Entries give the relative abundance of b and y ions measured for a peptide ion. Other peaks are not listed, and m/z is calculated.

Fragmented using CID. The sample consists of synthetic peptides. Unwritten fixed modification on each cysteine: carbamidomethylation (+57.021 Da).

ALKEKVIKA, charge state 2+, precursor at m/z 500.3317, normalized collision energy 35
455.808(100%) [b8²⁺]
408.271(42%) [y7²⁺]
782.513(27%) [b7]
464.813(24%) [y8²⁺]
687.440(19%) [y6]
815.535(12%) [y7]
218.150(10%) [y2]
558.397(9%) [y5]
669.429(9%) [b6]
442.266(7%) [b4]
331.234(6%) [y3]
570.361(4%) [b5]
430.302(3%) [y4]
185.128(2%) [b2]
313.223(2%) [b3]

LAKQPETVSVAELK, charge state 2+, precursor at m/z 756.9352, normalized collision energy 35
1072.589(100%) [y10]
441.282(42%) [b4]
664.875(42%) [y12²⁺]
1200.647(22%) [y11]
683.882(12%) [b13²⁺]
700.393(11%) [y13²⁺]
423.750(9%) [y8²⁺]
627.340(9%) [b12²⁺]
1366.758(9%) [b13]
1124.631(8%) [b11]
646.377(7%) [y6]
313.223(6%) [b3]
373.226(6%) [y7²⁺]
527.301(6%) [b10²⁺]
600.827(6%) [y11²⁺]
667.377(6%) [b6]
745.445(6%) [y7]
389.239(5%) [y3]
846.493(5%) [y8]
867.493(5%) [b8]
1253.674(5%) [b12]
559.345(4%) [y5]
975.536(4%) [y9]
384.716(3%) [b7²⁺]
460.277(3%) [y4]
488.271(3%) [y9²⁺]
954.525(3%) [b9]
477.766(2%) [b9²⁺]
536.798(2%) [y10²⁺]
1053.594(2%) [b10]
1328.742(2%) [y12]
434.250(1%) [b8²⁺]
562.819(1%) [b11²⁺]
768.425(1%) [b7]

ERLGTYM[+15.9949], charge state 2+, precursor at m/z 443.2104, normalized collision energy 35
166.053(100%) [y1]
720.367(83%) [b6]
600.270(70%) [y5]
329.117(67%) [y2]
286.151(40%) [b2]
557.304(36%) [b5]
430.164(29%) [y3]
399.235(22%) [b3]
456.257(13%) [b4]
487.186(11%) [y4]
228.632(8%) [b4²⁺]
378.689(6%) [y6²⁺]
360.687(3%) [b6²⁺]
756.371(2%) [y6]

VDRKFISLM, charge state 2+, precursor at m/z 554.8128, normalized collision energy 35
447.765(100%) [y7²⁺]
480.287(100%) [b8²⁺]
759.451(64%) [b6]
423.745(23%) [b7²⁺]
380.229(21%) [b6²⁺]
846.483(20%) [b7]
263.142(12%) [y2]
646.367(12%) [b5]
499.299(11%) [b4]
215.103(7%) [b2]
350.174(7%) [y3]
371.204(7%) [b3]
505.279(7%) [y8²⁺]
959.567(7%) [b8]
463.258(5%) [y4]
610.327(4%) [y5]
738.422(4%) [y6]
323.687(2%) [b5²⁺]